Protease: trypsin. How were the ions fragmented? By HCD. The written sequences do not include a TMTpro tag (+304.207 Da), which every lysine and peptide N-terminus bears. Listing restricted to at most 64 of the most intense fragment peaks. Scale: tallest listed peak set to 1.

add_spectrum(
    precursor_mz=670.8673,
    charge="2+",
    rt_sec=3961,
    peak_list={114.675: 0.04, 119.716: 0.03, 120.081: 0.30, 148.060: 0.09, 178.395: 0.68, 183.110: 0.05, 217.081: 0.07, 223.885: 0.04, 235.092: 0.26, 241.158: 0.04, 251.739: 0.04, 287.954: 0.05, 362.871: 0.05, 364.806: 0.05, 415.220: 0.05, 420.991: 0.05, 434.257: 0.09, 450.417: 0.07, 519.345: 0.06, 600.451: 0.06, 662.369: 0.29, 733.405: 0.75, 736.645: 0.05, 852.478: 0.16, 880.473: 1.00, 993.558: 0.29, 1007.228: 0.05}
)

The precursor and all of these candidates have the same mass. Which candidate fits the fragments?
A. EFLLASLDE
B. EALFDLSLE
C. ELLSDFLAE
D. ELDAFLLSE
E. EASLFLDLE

D - ELDAFLLSE.

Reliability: 99%
Peak annotations: 148.060 y1, 235.092 y2, 434.257 b1, 662.369 b3, 733.405 b4, 880.473 b5, 993.558 b6, 217.081 y2-H2O, 519.345 a2, 852.478 a5, 120.081 Imm-F